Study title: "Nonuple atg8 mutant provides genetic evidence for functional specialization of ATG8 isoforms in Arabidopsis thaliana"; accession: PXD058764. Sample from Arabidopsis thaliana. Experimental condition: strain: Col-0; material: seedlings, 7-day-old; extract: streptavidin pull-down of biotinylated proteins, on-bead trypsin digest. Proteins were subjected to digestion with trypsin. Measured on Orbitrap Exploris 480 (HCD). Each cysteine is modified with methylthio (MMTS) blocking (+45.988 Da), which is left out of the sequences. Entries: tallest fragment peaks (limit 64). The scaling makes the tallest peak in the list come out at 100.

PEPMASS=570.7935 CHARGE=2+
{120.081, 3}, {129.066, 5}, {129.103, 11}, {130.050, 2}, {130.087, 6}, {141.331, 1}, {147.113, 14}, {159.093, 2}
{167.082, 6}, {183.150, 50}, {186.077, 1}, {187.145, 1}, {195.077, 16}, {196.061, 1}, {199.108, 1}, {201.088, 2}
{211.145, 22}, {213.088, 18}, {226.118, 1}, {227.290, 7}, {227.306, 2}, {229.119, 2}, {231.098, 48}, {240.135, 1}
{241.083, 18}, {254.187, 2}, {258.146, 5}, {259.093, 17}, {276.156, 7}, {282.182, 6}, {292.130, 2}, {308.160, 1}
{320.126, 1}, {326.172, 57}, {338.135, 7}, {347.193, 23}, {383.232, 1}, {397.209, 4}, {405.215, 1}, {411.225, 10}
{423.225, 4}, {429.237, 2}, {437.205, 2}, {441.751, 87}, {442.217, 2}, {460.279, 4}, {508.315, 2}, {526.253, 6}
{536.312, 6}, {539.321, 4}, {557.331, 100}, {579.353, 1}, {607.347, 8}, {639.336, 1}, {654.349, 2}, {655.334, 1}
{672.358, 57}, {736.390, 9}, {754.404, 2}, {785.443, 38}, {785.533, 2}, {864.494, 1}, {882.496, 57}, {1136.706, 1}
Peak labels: {"147.11": "y1 +K", "276.16": "y2 +E", "347.19": "y3 +A", "460.28": "y4 +I", "557.33": "y5 +P", "672.36": "y6 +D", "785.44": "y7 +L", "882.50": "y8 +P", "441.75": "y8²⁺", "259.09": "b2 +EE", "129.10": "y1-H2O", "130.09": "y1-NH3", "258.15": "y2-H2O", "539.32": "y5-H2O", "654.35": "y6-H2O", "655.33": "y6-NH3", "241.08": "b2-H2O", "338.14": "b3-H2O", "231.10": "a2", "183.15": "internal PL-CO", "201.09": "internal AE", "211.15": "internal PL", "213.09": "internal DP", "229.12": "internal LD", "282.18": "internal PIA", "326.17": "internal PLD", "397.21": "internal DPIA", "411.23": "internal PIAE", "423.23": "internal PLDP", "536.31": "internal PLDPI", "607.35": "internal PLDPIA"}
Putative IDs: {"EEPLDPIAEK": 0.99}
Modified residues: none; Intensity explained: 88%; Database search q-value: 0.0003; From protein: Eukaryotic translation initiation factor 3 subunit J (At5g37475, Q8GRX2); Protein positions: 80-89; Organism: Arabidopsis thaliana; Neutral mass: 1139.572 Da